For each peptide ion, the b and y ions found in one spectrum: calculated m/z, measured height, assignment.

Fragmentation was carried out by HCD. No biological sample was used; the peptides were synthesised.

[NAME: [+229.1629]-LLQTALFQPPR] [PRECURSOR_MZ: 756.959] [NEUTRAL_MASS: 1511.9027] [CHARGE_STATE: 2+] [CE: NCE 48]
mass/charge,rel_int,assignment
175.119,43,y1
272.172,16,y2
343.254,100,b1
369.224,63,y3
456.338,47,b2
497.283,10,y4
584.397,42,b3
644.352,8,y5
685.445,43,b4
756.482,58,b5
828.473,9,y7
869.566,25,b6
929.520,7,y8
1016.634,3,b7
1057.579,5,y9
1170.663,7,y10

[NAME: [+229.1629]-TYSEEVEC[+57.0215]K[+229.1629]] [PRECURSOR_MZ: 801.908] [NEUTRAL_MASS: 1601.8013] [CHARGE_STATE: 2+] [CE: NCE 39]
mass/charge,rel_int,assignment
331.218,100,b1
376.276,61,y1
494.281,43,b2
536.306,95,y2
581.313,31,b3
665.349,62,y3
710.356,47,b4
764.417,47,y4
839.398,88,b5
893.460,23,y5
938.467,35,b6
1022.503,12,y6
1067.509,33,b7
1109.535,22,y7
1227.540,7,b8
1272.598,18,y8

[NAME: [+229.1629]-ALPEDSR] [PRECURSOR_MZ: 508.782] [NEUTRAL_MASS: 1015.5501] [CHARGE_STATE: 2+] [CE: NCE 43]
mass/charge,rel_int,assignment
175.119,54,y1
262.151,100,y2
301.207,43,b1
377.178,4,y3
414.291,42,b2
603.273,7,y5
640.387,8,b4
755.414,17,b5

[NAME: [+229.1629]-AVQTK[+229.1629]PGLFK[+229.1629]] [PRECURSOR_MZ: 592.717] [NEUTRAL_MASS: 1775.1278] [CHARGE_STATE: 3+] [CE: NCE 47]
mass/charge,rel_int,assignment
301.207,100,b1
376.276,47,y1
395.755,1,y5++
400.276,53,b2
493.824,10,b5++
523.344,28,y2
528.334,36,b3
542.350,2,b6++
570.861,5,b7++
574.384,3,y6++
624.908,2,y7++
627.403,3,b8++
629.382,15,b4
636.428,7,y3
688.937,2,y8++
693.450,11,y4
738.471,1,y9++
790.502,57,y5
986.640,1,b5